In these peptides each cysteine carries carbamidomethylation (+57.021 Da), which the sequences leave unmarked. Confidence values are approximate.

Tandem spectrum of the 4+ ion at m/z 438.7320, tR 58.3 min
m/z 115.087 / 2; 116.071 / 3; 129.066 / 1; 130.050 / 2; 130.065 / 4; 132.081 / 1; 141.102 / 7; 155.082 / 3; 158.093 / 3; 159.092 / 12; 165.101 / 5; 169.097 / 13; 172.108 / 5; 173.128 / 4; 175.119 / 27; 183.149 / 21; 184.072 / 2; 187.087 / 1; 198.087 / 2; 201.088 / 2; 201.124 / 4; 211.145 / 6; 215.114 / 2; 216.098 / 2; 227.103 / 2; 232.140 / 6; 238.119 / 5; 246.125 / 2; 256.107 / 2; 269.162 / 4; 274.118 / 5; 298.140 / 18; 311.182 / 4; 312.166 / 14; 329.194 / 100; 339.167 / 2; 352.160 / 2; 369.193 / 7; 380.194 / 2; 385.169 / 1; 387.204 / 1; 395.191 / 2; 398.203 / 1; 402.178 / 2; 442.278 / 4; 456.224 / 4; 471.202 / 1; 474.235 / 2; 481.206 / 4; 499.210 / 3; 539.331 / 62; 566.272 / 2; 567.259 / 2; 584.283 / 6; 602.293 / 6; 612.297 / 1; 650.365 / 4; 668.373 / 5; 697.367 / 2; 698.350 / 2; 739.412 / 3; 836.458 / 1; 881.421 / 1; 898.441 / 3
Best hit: LSWSQLGGSPAEPIPGR [0.99]
Modified residues: none | Molecular formula: C78H122N22O24 | Monoisotopic mass: 1750.9002 Da | Bond coverage: 12 of 16 | Species: Homo sapiens | Order not shown by the fragments: L1-S2, L6-S9
Interpreted peaks: 329.194 is y3; 539.331 is y5; 175.119 is y1; 183.149 is int. PI-CO; 298.140 is int. PAE; 312.166 is y3-NH3; 169.097 is int. PA; 159.092 is immonium W; 141.102 is int. PA-CO; 369.193 is b3-H2O; 584.283 is b5-H2O; 211.145 is int. PI; 232.140 is y2; 602.293 is b5; 165.101 is y3++; 668.373 is y6; 274.118 is int. SW; 311.182 is y3-H2O; 650.365 is y6-H2O; 201.124 is b2; 442.278 is y4; 173.128 is a2; 456.224 is b4-H2O; 898.441 is b9-H2O; 158.093 is y1-NH3; 155.082 is int. PG; 739.412 is y7; 395.191 is int. PAEP; 215.114 is y2-NH3; 201.088 is int. AE; 474.235 is b4; 227.103 is int. EP; 216.098 is int. SQ; 256.107 is int. SW-H2O; 198.087 is int. SQ-H2O; 698.350 is b6-NH3; 246.125 is int. SW-CO; 402.178 is int. WSQ; 697.367 is b6-H2O; 836.458 is y8; 387.204 is b3

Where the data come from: Material from Homo sapiens was analysed. The digesting enzyme was trypsin. Fragmentation mode: HCD.